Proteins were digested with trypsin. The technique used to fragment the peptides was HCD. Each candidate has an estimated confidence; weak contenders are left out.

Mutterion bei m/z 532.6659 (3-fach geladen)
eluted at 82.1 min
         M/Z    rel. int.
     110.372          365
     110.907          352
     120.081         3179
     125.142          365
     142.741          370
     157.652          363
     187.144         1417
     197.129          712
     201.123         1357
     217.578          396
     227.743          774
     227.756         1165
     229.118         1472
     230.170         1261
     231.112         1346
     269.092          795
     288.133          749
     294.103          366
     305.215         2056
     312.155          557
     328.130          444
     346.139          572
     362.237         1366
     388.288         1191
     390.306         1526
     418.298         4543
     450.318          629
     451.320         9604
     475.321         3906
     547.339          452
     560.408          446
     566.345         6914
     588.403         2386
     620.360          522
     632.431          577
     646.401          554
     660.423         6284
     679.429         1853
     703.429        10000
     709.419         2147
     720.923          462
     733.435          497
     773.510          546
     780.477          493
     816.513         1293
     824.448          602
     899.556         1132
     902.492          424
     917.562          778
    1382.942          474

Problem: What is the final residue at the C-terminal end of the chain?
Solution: Lysine, K.

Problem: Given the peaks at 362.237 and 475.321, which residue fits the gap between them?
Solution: The observed gap, 113.084, agrees with the residue mass of leucine or isoleucine (L/I), 113.084.

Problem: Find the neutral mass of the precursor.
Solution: 1594.976 Da, i.e. (m/z − 1.00728) × 3.

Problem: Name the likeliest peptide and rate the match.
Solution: [TMTpro]-GLIDLTLDK[TMTpro] - 0.99

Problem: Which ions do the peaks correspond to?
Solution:
y1 451.320
y2 566.345
y3 679.429
y4 780.477
b1 362.237
b2 475.321
b3 588.403
b4 703.429
b5 816.513
b6 917.562
b6-18 899.556
a3 560.408
internal ID-28 201.123
internal ID 229.118
whole tag 305.215

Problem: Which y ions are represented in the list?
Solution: y1, y2, y3 and y4.

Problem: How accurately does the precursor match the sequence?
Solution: Calculation gives m/z 532.6670, hence an error of -2.0 ppm.

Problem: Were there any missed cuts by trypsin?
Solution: None.